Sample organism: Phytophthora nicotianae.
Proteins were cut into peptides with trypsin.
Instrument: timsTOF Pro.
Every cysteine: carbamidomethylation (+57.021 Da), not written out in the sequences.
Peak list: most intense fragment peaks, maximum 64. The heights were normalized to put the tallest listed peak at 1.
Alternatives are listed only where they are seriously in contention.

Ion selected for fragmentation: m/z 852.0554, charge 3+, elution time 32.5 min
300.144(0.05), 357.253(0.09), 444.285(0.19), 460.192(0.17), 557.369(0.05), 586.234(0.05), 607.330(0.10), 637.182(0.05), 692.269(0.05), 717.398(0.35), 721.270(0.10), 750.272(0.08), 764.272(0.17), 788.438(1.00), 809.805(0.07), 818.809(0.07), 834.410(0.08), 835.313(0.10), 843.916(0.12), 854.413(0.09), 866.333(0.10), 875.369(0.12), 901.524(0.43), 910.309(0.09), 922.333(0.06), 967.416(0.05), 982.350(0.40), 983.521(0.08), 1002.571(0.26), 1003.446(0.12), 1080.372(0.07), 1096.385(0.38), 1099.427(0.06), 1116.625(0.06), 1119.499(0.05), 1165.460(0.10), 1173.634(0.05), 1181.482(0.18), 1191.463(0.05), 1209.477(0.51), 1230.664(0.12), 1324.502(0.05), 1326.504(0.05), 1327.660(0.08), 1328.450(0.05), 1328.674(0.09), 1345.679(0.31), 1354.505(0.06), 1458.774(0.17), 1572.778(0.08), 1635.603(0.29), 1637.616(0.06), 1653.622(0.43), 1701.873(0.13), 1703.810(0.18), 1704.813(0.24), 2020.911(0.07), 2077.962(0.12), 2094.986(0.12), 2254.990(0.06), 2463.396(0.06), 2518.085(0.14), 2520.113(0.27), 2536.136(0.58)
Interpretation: EGICGSCAM[Oxidation]NIDGGNTLACLSPIK
Reliability: very strong
PTMs: oxidation on M9
Cleavages seen: 17 of 23
Stretches of unproven order: E1-I3, G5-C7, P22-K24
Interpreted peaks: 357.253: y3, 444.285: y4, 557.369: y5, 717.398: y6, 788.438: y7, 901.524: y8, 1002.571: y9, 1116.625: y10, 1173.634: y11, 1230.664: y12, 1345.679: y13, 1458.774: y14, 2094.986: y20, 2254.990: y21, 460.192: b4, 764.272: b7, 835.313: b8, 982.350: b9, 1096.385: b10, 1209.477: b11, 1324.502: b12, 1653.622: b16, 607.330: y12-NH3²⁺, 1327.660: y13-H2O, 1328.674: y13-NH3, 1701.873: y16-H2O, 2020.911: y19-NH3, 2077.962: y20-NH3, 1119.499: y21-NH3²⁺, 586.234: b6-H2O, 1191.463: b11-H2O, 1635.603: b16-H2O, 1181.482: a11